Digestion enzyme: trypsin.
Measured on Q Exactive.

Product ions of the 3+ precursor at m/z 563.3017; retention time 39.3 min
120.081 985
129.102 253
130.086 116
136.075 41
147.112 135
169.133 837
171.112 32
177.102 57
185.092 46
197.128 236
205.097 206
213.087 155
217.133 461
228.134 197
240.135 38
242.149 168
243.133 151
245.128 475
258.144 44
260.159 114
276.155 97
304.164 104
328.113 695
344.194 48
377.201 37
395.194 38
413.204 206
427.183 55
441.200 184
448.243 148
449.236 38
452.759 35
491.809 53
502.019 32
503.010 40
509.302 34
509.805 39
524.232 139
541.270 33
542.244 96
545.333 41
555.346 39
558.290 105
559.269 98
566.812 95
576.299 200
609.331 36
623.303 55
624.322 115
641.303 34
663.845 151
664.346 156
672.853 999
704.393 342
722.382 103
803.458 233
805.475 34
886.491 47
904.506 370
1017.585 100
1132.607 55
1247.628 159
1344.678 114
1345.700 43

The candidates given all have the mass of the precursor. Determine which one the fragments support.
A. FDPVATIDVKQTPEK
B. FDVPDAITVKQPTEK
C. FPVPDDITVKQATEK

Selected: C, FPVPDDITVKQATEK.

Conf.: near certain, 99%
Peak assignments:
120.081 F immonium
129.102 y1-H2O
130.086 y1-NH3
147.112 y1
169.133 int. PV-CO
185.092 int. PD-CO
197.128 int. PV
213.087 int. PD
217.133 a2
245.128 b2
258.144 y2-H2O
276.155 y2
328.113 int. PDD
344.194 b3
377.201 y3
427.183 int. VPDD
448.243 y4
452.759 y8^2
509.302 y9^2
509.805 y9^2 13C
524.232 int. PVPDD
542.244 int. PDDIT
558.290 y5-H2O
559.269 y5-NH3
566.812 y10^2
576.299 y5
624.322 y11^2
663.845 y12-H2O^2
664.346 y12-NH3^2
672.853 y12^2
704.393 y6
722.382 y13^2
803.458 y7
886.491 y8-H2O
904.506 y8
1017.585 y9
1132.607 y10
1247.628 y11
1344.678 y12